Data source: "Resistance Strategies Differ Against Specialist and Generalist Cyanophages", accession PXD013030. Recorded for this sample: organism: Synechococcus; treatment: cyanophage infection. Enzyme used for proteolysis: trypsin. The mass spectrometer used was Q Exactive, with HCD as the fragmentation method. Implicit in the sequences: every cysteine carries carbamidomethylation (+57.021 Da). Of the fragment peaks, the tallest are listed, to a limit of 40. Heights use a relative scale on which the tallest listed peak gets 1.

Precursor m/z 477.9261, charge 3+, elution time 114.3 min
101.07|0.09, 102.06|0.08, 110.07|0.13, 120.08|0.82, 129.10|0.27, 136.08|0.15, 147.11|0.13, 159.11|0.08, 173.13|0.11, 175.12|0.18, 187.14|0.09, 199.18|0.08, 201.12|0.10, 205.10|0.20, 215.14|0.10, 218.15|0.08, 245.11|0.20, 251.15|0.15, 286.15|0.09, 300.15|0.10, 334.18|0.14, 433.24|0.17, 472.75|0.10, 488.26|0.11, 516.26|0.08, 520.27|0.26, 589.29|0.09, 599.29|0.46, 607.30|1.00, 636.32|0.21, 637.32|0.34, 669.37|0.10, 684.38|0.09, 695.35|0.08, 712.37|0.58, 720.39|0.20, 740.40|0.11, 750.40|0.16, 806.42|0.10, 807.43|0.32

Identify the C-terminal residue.
That is lysine (K).

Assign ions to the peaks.
147.11 y(1) | 218.15 y(2) | 433.24 y(5) | 520.27 y(6) | 607.30 y(7) | 720.39 y(8) | 251.15 b(2) | 599.29 b(5) | 300.15 b(5)++ | 712.37 b(6) | 129.10 y(1)-H2O | 201.12 y(2)-NH3 | 589.29 y(7)-H2O | 472.75 y(10)-NH3++ | 695.35 b(6)-NH3 | 684.38 a(6) | 101.07 imm Q | 110.07 imm H | 136.08 imm Y

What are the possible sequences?
LHGYQLLSSGGTAK
P(correct): 99%

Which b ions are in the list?
b2, b5 and b6.

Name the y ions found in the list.
y1, y2, y5, y6, y7 and y8.

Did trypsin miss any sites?
It has none.

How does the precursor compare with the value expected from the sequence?
Theoretical m/z = 477.9245, thus error = +3.3 ppm.